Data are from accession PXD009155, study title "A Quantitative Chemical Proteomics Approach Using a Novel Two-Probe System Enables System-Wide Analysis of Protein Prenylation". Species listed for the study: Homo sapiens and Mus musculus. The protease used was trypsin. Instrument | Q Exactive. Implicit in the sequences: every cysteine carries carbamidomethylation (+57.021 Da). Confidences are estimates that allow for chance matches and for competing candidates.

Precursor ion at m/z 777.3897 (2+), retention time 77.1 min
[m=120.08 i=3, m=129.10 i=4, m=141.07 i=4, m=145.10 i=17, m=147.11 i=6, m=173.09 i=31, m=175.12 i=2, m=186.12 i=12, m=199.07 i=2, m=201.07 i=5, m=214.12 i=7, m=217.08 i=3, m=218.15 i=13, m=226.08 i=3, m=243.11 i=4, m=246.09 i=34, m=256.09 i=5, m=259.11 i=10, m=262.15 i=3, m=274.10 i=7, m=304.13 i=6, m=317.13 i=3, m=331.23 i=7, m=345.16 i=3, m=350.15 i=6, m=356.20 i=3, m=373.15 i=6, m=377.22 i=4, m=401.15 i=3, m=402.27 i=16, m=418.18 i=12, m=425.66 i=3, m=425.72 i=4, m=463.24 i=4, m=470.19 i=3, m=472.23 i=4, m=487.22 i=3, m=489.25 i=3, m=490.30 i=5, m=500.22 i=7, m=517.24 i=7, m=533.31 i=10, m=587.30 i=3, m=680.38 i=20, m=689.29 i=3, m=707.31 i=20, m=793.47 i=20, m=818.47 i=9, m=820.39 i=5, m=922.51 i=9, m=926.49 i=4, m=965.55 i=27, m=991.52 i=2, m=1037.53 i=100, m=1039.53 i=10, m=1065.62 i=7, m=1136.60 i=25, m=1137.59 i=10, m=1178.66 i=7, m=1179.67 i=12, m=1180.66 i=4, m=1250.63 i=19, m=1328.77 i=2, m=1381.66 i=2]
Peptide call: TAMNVN[+0.9840]EIFMAIAK, almost certain
PTMs: deamidation on N6
Calculated monoisotopic mass: 1552.7629 Da
Share of listed intensity explained: 66%
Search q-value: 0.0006
Measured neutral mass: 1552.765 Da
Peak assignments:
[m=120.08 i=3 imm. F, m=129.10 i=4 y(1)-H2O, m=141.07 i=4 unknown, m=145.10 i=17 a(2), m=147.11 i=6 y(1), m=173.09 i=31 b(2), m=175.12 i=2 unknown, m=186.12 i=12 int. NV-CO, m=199.07 i=2 unknown, m=201.07 i=5 unknown, m=214.12 i=7 int. NV, m=217.08 i=3 unknown, m=218.15 i=13 y(2), m=226.08 i=3 unknown, m=243.11 i=4 unknown, m=246.09 i=34 int. MN, m=256.09 i=5 unknown, m=259.11 i=10 unknown, m=262.15 i=3 unknown, m=274.10 i=7 unknown, m=304.13 i=6 b(3), m=317.13 i=3 int. AMN, m=331.23 i=7 y(3), m=345.16 i=3 int. MNV, m=350.15 i=6 int. FMA, m=356.20 i=3 unknown, m=373.15 i=6 unknown, m=377.22 i=4 unknown, m=401.15 i=3 b(4)-NH3, m=402.27 i=16 y(4), m=418.18 i=12 b(4), m=425.66 i=3 unknown, m=425.72 i=4 unknown, m=463.24 i=4 int. IFMA, m=470.19 i=3 unknown, m=472.23 i=4 unknown, m=487.22 i=3 unknown, m=489.25 i=3 a(5), m=490.30 i=5 unknown, m=500.22 i=7 b(5)-NH3, m=517.24 i=7 b(5), m=533.31 i=10 y(5), m=587.30 i=3 unknown, m=680.38 i=20 y(6), m=689.29 i=3 unknown, m=707.31 i=20 unknown, m=793.47 i=20 y(7), m=818.47 i=9 unknown, m=820.39 i=5 unknown, m=922.51 i=9 y(8), m=926.49 i=4 unknown, m=965.55 i=27 unknown, m=991.52 i=2 unknown, m=1037.53 i=100 y(9), m=1039.53 i=10 unknown, m=1065.62 i=7 unknown, m=1136.60 i=25 y(10), m=1137.59 i=10 unknown, m=1178.66 i=7 unknown, m=1179.67 i=12 unknown, m=1180.66 i=4 unknown, m=1250.63 i=19 y(11), m=1328.77 i=2 unknown, m=1381.66 i=2 unknown]